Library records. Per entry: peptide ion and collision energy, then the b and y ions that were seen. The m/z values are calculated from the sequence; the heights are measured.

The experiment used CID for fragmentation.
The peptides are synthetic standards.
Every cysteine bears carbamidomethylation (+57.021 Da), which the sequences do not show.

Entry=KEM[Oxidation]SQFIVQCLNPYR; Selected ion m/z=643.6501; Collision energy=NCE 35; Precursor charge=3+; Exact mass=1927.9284
m/z,intensity (%),Annotation
218.121,1,y3++
258.145,3,b2
275.143,2,y4++
310.639,2,b5++
338.182,2,y2
384.173,13,b6++
405.180,12,b3
411.700,6,y6++
435.235,30,y3
440.715,25,b7++
475.729,12,y7++
490.250,13,b8++
492.212,2,b4
525.263,12,y8++
549.278,35,y4
554.279,11,b9++
581.805,6,y9++
620.271,13,b5
634.294,100,b10++
655.340,5,y10++
662.362,14,y5
690.836,32,b11++
719.369,1,y11++
747.858,26,b12++
762.885,3,y12++
767.339,8,b6
796.384,7,b13++
822.393,17,y6
836.403,2,y13++
877.916,5,b14++
880.423,42,b7
900.924,5,y14++
950.451,12,y7
979.492,10,b8
1049.520,5,y8
1107.550,2,b9

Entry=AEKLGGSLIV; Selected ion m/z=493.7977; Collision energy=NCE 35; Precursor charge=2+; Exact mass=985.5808
m/z,intensity (%),Annotation
201.087,11,b2
231.170,13,y2
329.182,15,b3
344.254,2,y3
378.716,16,b8++
431.286,1,y4
435.258,100,b9++
442.266,11,b4
458.279,2,y9++
499.287,6,b5
545.329,6,y6
556.309,6,b6
643.341,6,b7
658.413,12,y7
756.425,71,b8
786.508,32,y8
869.509,42,b9

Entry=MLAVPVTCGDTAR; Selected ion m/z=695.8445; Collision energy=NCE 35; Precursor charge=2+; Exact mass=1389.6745
m/z,intensity (%),Annotation
245.132,6,b2
316.169,21,b3
415.237,21,b4
488.729,10,y9++
519.252,1,y5
538.264,5,y10++
573.782,3,y11++
611.359,2,b6
679.283,4,y6
780.331,3,y7
879.399,1,y8
976.452,100,y9
1075.520,4,y10
1146.557,4,y11

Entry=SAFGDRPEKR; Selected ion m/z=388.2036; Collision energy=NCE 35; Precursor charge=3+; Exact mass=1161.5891
m/z,intensity (%),Annotation
159.076,8,b2
303.214,2,y2
306.145,2,b3
343.209,3,y5++
400.722,1,y6++
429.233,16,y7++
502.767,100,y8++
538.286,3,y9++

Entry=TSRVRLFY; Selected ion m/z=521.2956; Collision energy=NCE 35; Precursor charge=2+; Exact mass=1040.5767
m/z,intensity (%),Annotation
182.081,46,y1
189.087,6,b2
300.682,55,b5++
329.150,35,y2
345.188,33,b3
349.205,4,y5++
357.224,20,b6++
427.256,17,y6++
430.759,100,b7++
442.234,2,y3
444.257,5,b4
470.772,25,y7++
598.335,22,y4
600.358,7,b5
697.403,80,y5
713.442,2,b6
860.510,7,b7

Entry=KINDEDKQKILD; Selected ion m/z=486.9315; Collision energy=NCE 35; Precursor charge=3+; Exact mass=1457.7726
m/z,intensity (%),Annotation
242.186,3,b2
244.658,2,y4++
247.129,8,y2
300.653,1,b5++
356.229,3,b3
358.167,2,b6++
360.213,2,y3
372.734,17,y6++
422.214,6,b7++
430.248,34,y7++
471.256,12,b4
494.769,6,y8++
550.291,8,b9++
552.283,5,y9++
600.299,19,b5
606.833,19,b10++
609.304,16,y10++
616.366,8,y5
663.375,100,b11++
665.846,27,y11++
715.326,7,b6
744.461,2,y6
843.421,3,b7
859.488,1,y7
971.479,2,b8

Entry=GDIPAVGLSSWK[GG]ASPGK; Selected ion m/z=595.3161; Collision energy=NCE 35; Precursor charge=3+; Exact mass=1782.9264
m/z,intensity (%),Annotation
286.140,5,b3
487.756,2,y8++
616.325,2,y11++
701.394,4,y6
742.381,1,b14++
749.904,100,y14++
806.446,5,y15++
810.436,2,b9

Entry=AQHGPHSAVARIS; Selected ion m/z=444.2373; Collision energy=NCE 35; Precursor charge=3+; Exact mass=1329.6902
m/z,intensity (%),Annotation
200.103,14,b2
273.174,6,y5++
314.651,33,b6++
337.162,12,b3
352.208,5,y7++
358.167,19,b7++
375.235,7,y3
394.183,24,b4
420.738,17,y8++
446.272,1,y4
469.264,7,y9++
478.738,4,b10++
491.236,1,b5
497.775,33,y10++
545.341,33,y5
556.789,2,b11++
566.305,100,y11++
613.331,2,b12++
616.378,18,y6
628.295,7,b6
630.334,1,y12++
703.410,23,y7
937.521,2,y9